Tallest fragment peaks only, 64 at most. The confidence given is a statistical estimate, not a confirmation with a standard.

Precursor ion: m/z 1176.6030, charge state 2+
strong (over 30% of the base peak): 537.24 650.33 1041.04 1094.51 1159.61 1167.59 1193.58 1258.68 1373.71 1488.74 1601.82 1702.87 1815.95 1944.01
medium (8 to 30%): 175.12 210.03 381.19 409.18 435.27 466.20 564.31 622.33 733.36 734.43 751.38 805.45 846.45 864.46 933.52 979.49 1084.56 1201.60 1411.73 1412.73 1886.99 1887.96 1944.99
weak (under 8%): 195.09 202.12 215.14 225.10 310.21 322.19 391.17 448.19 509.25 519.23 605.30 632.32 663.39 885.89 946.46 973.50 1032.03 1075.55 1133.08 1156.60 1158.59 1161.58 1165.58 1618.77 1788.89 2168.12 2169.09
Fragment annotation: y1 175.12, y2 322.19, y3 435.27, y4 564.31, y5 663.39, y6 734.43, y7 805.45, y8 933.52, y10 1159.61, y11 1258.68, y12 1373.71, y13 1488.74, y14 1601.82, y15 1702.87, y16 1815.95, y17 1886.99, y18 1944.01, y19 2+ 1041.04, y20 2+ 1084.56, y21 2+ 1133.08, b4 409.18, b6 537.24, b7 650.33, b8 751.38, b9 864.46, b10 979.49, b11 1094.51, b12 1193.58, b16 1618.77, b18 1788.89, y19-H2O 2+ 1032.03, y20-H2O 2+ 1075.55, b4-H2O 391.17, b5-H2O 448.19, b6-H2O 519.23, b7-H2O 632.32, b8-H2O 733.36, b9-H2O 846.45, a4 381.19, a6 509.25, a7 622.33, a12 1165.58, prec-H2O 2+ 1167.59, int. HG 195.09, int. LT 215.14, int. SH 225.10
Interpretation: SPSHGALTLDDVPEQAAVELFR 90%
PTMs: none
Monoisotopic mass: 2351.1757 Da
Intensity explained: 86%
Bond coverage: 20 of 21
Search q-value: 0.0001

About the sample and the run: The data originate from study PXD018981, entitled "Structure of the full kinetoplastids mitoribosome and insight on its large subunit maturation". Species listed for the study: Leishmania tarentolae and Trypanosoma cruzi cruzi. Proteins were subjected to digestion with trypsin. MS instrument: Q Exactive.